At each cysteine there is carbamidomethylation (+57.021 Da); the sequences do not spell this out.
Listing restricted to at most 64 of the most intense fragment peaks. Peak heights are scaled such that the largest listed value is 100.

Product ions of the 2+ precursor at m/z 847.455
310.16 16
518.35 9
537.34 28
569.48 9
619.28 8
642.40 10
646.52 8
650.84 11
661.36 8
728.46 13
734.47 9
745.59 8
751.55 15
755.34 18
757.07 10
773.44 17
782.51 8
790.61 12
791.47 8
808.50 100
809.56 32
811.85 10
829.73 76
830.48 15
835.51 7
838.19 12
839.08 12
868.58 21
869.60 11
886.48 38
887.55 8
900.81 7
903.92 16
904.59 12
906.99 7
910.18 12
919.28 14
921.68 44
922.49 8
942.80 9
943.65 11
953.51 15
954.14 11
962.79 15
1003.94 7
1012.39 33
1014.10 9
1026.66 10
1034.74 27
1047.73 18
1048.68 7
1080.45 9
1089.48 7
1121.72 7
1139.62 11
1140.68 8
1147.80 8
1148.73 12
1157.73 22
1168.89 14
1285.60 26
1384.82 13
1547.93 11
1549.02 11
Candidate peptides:
- DTSAGDLLLGTLQVYK [99%]
PTMs: none
Formula: C75H124N18O26
Bond coverage: 9 of 15
Protein match: tripeptidyl-peptidase II (ACA1_149240, L8HEC6)
Order not fixed by the main ion series: D1-D6, T11-L12
Identified fragments: y2 310.16; y4 537.34; b7-18 642.40; y6-17 734.47; a8 745.59; y6 751.55; b8-18 755.34; b8 773.44; y7 808.50; y7 isotope 809.56; b9-18 868.58; b9-18 isotope 869.60; b9 886.48; b9 isotope 887.55; y8-17 904.59; y8 921.68; y8 isotope 922.49; b10 943.65; b11-18 1026.66; y9 1034.74; b12-18 1139.62; b12-18 isotope 1140.68; y10 1147.80; b12 1157.73; b13 1285.60; b14 1384.82; b15 1547.93; b15 isotope 1549.02

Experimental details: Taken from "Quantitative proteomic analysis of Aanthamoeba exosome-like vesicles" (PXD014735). Material from Acanthamoeba castellanii was analysed. Sample details: strain: ATCC 30010; material: extracellular vesicles from culture supernatant; medium: PYG medium (proteose peptone yeast extract glucose); extract: exosome-like vesicle protein, trypsin digest, desalted. Peptides were produced with trypsin as the protease. Instrument: LTQ Orbitrap (fragmentation by CID). The fragment scans are low resolution (about ±0.5 m/z).